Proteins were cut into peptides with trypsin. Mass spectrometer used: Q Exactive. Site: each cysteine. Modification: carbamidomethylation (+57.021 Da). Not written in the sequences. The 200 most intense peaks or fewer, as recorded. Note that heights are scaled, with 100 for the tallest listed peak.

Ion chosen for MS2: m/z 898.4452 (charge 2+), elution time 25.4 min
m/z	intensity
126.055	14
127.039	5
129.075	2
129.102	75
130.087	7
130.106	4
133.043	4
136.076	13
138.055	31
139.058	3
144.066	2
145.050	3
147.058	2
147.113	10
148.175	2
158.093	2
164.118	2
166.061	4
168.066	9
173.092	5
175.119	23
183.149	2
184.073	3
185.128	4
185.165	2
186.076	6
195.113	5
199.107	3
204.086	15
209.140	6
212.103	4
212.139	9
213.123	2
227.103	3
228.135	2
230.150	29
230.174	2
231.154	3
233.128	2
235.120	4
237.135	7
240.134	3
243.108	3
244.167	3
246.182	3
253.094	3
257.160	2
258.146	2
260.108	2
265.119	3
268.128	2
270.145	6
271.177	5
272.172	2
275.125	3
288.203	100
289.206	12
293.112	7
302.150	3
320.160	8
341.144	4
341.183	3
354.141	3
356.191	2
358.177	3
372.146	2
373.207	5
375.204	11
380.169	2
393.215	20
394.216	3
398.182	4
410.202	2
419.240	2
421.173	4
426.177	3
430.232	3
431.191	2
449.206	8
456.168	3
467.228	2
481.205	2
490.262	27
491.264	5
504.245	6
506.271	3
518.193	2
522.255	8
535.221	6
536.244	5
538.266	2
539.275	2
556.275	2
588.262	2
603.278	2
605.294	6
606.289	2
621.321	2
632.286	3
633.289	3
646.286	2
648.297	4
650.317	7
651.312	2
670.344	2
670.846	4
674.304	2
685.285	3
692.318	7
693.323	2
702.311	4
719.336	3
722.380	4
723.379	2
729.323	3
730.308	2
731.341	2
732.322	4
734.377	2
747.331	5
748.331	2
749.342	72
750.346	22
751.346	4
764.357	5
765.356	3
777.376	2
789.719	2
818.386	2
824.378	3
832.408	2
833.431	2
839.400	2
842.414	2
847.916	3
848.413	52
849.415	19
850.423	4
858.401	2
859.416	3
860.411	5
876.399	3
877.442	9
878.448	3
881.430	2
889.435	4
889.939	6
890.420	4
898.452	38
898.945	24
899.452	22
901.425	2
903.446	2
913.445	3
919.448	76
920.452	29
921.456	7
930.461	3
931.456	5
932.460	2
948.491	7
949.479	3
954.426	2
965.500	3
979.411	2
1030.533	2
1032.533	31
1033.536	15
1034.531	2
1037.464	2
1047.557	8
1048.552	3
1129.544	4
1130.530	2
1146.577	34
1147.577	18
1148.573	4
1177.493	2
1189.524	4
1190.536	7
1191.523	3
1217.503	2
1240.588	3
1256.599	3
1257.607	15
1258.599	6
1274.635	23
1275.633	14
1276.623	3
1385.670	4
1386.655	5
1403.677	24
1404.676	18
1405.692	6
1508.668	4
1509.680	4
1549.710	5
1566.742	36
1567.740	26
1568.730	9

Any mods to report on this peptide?
Modifications to report: none.

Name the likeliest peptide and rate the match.
  TKYEQNLAVGSDSDLR: 0.99

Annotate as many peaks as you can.
136.076: Imm-Y, 158.093: y1-17, 175.119: y1, 185.128: int LA, 212.139: b2-18, 213.123: b2-17, 228.135: int NL, 230.150: b2, 231.154: b2 M+1, 243.108: int QN, 265.119: int YE-28, 271.177: y2-17, 288.203: y2, 289.206: y2 M+1, 293.112: int YE, 356.191: int QNL, 375.204: b3-18, 393.215: b3, 394.216: b3 M+1, 421.173: int YEQ, 490.262: y4, 491.264: y4 M+1, 504.245: b4-18, 522.255: b4, 588.262: y5-17, 605.294: y5, 633.289: b5-17, 650.317: b5, 692.318: y6, 693.323: y6 M+1, 732.322: y7-17, 747.331: b6-17, 748.331: b6-17 M+1, 749.342: y7, 750.346: y7 M+1, 751.346: y7 M+2, 764.357: b6, 765.356: b6 M+1, 839.400: y15-17^2, 847.916: y15^2, 848.413: y8, 849.415: y8 M+1, 850.423: y8 M+2, 860.411: b7-17, 877.442: b7, 878.448: b7 M+1, 889.435: parent-18^2, 889.939: parent-17^2, 919.448: y9, 920.452: y9 M+1, 921.456: y9 M+2, 930.461: b8-18, 931.456: b8-17, 932.460: b8-17 M+1, 1032.533: y10, 1033.536: y10 M+1, 1034.531: y10 M+2, 1047.557: b9, 1048.552: b9 M+1, 1129.544: y11-17, 1146.577: y11, 1147.577: y11 M+1, 1148.573: y11 M+2, 1257.607: y12-17, 1274.635: y12, 1275.633: y12 M+1, 1385.670: y13-18, 1386.655: y13-17, 1403.677: y13, 1404.676: y13 M+1, 1549.710: y14-17, 1566.742: y14, 1567.740: y14 M+1, 1568.730: y14 M+2